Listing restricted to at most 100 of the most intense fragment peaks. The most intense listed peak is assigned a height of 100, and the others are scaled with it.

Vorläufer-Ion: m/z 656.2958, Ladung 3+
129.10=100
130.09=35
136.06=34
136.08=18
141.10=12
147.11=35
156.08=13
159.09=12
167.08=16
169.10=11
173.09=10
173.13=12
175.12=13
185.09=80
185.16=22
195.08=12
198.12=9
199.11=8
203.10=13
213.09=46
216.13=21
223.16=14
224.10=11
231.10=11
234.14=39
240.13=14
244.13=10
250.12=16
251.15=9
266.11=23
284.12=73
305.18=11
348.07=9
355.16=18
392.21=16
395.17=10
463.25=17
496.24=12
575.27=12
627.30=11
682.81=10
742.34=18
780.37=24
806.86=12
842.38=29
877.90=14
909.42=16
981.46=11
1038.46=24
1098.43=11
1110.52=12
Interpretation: DPAAETESKEESTEASASK, near certain
Modified residues: none
Formula: C78H127N21O38
Mass error: +0.2 ppm
Backbone bonds with an ion: 13 of 18
From protein: Signal peptide peptidase (Hm13, Q9D8V0)
Position in protein: 353-371
Neutral mass: 1965.866 Da
Residues whose order the peaks leave open: D1-P2, T6-E7, S8-K9, S12-E14
Assigned peaks: 129.10 -> y1-H2O, 185.09 -> a2, 284.12 -> b3, 213.09 -> b2, 234.14 -> y2, 147.11 -> y1, 130.09 -> y1-NH3, 842.38 -> y16++, 780.37 -> y8, 1038.46 -> y10, 266.11 -> b3-H2O, 216.13 -> y2-H2O, 742.34 -> y14++, 355.16 -> b4, 463.25 -> y5, 392.21 -> y4, 909.42 -> y9, 240.13 -> int. PAA, 877.90 -> y17++, 203.10 -> int. ET-CO, 575.27 -> y6-NH3, 195.08 -> b2-H2O, 806.86 -> y15++, 141.10 -> int. PA-CO, 169.10 -> int. PA, 627.30 -> y12++, 231.10 -> int. ET, 305.18 -> y3, 682.81 -> y13-H2O++

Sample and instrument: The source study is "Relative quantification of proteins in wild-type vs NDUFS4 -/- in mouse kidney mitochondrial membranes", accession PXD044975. Taxon: Mus musculus. Kidney mitochondrial membranes (20 µg) digested with trypsin in 0.5% deoxycholate for 48 h; deoxycholate removed by ethyl acetate extraction; nano C18 reverse-phase LC, 84 min gradient; Q Exactive Plus, HCD top-10 DDA, label-free. Sample details: material: kidney mitochondrial membranes; genotype: wild type; health: healthy; time: age 4-5 weeks. Protein digestion was performed with trypsin. Fragmented by HCD.